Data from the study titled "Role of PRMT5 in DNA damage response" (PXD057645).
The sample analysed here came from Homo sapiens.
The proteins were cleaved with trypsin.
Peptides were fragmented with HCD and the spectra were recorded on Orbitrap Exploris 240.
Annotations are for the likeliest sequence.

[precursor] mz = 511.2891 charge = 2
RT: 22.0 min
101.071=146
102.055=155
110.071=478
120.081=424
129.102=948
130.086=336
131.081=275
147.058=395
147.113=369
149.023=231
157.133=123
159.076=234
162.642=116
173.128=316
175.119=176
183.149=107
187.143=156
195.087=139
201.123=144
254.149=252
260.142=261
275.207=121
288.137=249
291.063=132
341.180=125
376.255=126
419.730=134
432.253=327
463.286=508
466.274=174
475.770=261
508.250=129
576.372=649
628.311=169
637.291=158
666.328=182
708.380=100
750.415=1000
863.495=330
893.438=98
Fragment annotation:
147.113 → y1 +K
275.207 → y2 +K
376.255 → y3 +T
463.286 → y4 +S
576.372 → y5 +I
750.415 → y6 +C[Propionamide]
863.495 → y7 +L
432.253 → y7 2+
475.770 → y8 2+ +S
159.076 → b2 +AS
129.102 → y1-H2O
130.086 → y1-NH3
254.149 → b3-H2O
628.311 → b6-H2O
131.081 → a2
173.128 → int SL-CO
201.123 → int SL
260.142 → int LC[Propionamide]-CO
288.137 → int LC[Propionamide]
Candidates:
1. ASLC[Propionamide]ISTKK, 90%
Mods: propionamide on C4
Calculated mass: 1020.5638 Da
Error: -0.1 ppm
Intensity explained: 64%
Protein match: Poly [ADP-ribose] polymerase 1 (PARP1, P09874)
Position in protein: 426-434
Organism: Homo sapiens